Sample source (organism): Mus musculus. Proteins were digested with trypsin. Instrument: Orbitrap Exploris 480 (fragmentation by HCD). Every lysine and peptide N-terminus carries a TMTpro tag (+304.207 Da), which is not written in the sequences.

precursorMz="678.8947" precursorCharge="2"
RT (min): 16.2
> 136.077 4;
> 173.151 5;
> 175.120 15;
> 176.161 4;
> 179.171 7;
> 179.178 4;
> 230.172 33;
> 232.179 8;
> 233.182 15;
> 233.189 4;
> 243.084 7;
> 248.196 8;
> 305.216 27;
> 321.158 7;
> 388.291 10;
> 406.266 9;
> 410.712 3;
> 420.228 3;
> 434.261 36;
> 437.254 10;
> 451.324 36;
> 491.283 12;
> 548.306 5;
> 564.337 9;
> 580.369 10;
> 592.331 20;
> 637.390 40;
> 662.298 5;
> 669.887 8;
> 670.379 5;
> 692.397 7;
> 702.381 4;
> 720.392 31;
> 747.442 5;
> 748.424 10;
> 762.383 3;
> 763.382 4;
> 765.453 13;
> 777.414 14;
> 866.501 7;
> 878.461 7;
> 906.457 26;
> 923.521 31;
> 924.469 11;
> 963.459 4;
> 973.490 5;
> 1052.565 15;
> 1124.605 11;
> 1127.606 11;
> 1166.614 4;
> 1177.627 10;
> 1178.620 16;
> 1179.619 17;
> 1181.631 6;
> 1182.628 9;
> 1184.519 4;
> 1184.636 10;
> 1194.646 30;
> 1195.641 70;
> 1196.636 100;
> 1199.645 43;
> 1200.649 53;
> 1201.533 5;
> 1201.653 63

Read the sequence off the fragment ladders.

For the precursor at m/z 678.8947 in charge state 2+, the neutral mass is 1355.775 Da.

y ions in order from the C-terminus, measured from water plus a proton (19.018):
y1 451.324: +432.306 = K(+304.21)
y2 580.369: +129.045 = E
y3 637.390: +57.021 = G
y4 765.453: +128.063 = Q
y5 866.501: +101.048 = T
y6 923.521: +57.020 = G
Interval from the last y ion to the full peptide (MH+): 433.26 = E with the terminal +304.21

Beginning at a proton (1.007), read the b ions from the N-terminus:
b1 434.261: +433.254 = E with the terminal +304.21
b2 491.283: +57.022 = G
b3 592.331: +101.048 = T
b4 720.392: +128.061 = Q
b5 777.414: +57.022 = G
b6 906.457: +129.043 = E
Remaining mass between the last b ion and MH+ - H2O: 432.31 = K(+304.21)

EGTQGEK, calculated mass 1355.754 Da, is the peptide that was matched.

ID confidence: fairly confident
Matched peaks: 305.216 is cleaved tag, 406.266 is a1, 434.261 is b1, 451.324 is y1, 491.283 is b2, 564.337 is a3, 580.369 is y2, 592.331 is b3, 637.390 is y3, 669.887 is precursor-H2O²⁺, 670.379 is precursor-NH3²⁺, 692.397 is a4, 702.381 is b4-H2O, 720.392 is b4, 747.442 is y4-H2O, 748.424 is y4-NH3, 765.453 is y4, 777.414 is b5, 866.501 is y5, 878.461 is a6, 906.457 is b6, 923.521 is y6